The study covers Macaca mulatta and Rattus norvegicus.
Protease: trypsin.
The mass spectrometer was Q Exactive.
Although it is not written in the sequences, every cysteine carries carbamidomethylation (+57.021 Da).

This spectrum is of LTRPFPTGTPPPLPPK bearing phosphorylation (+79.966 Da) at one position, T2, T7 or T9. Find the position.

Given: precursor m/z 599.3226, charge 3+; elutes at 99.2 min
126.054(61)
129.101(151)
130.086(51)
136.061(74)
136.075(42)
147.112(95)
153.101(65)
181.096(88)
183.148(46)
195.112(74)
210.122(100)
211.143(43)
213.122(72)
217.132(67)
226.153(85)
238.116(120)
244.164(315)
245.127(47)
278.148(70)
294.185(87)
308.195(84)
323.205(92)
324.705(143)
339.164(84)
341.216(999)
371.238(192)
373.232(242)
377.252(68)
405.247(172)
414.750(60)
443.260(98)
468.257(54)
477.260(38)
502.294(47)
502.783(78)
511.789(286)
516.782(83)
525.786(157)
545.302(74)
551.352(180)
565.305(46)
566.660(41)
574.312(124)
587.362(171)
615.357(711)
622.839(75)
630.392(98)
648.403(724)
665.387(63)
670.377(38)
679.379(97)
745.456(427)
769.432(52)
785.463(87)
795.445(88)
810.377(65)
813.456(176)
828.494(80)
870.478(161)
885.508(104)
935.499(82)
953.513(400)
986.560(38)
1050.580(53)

Modification site T9, peptide LTRPFPTGT[Phospho]PPPLPPK. Evidence: b7 at 813.456 and b8 at 870.478. Fits T9. Does not fit T7. The site that agrees with b3 at 371.238, b5 at 615.357 and b7 at 813.456 is T9 and not T2.

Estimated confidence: 99%
Identified fragments:
129.101 y1-H2O
130.086 y1-NH3
147.112 y1
183.148 internal-PL-CO
195.112 internal-PP
211.143 internal-PL
217.132 internal-PF-CO
226.153 y2-H2O
244.164 y2
245.127 internal-PF
308.195 internal-PPL
323.205 y3-H2O
324.705 y6++
341.216 y3
371.238 b3
373.232 y7++
405.247 internal-PPPL
414.750 y8-H3PO4++
443.260 y9-H3PO4++
477.260 b9-H3PO4++
525.786 b10-H3PO4++
551.352 y5
566.660 parent-H3PO4+++
574.312 b11-H3PO4++
587.362 a5
615.357 b5
622.839 b12-H3PO4++
648.403 y6
679.379 b13-H3PO4++
745.456 y7
785.463 a7
795.445 b7-H2O
813.456 b7
828.494 y8-H3PO4
870.478 b8
885.508 y9-H3PO4
953.513 b9-H3PO4
986.560 y10-H3PO4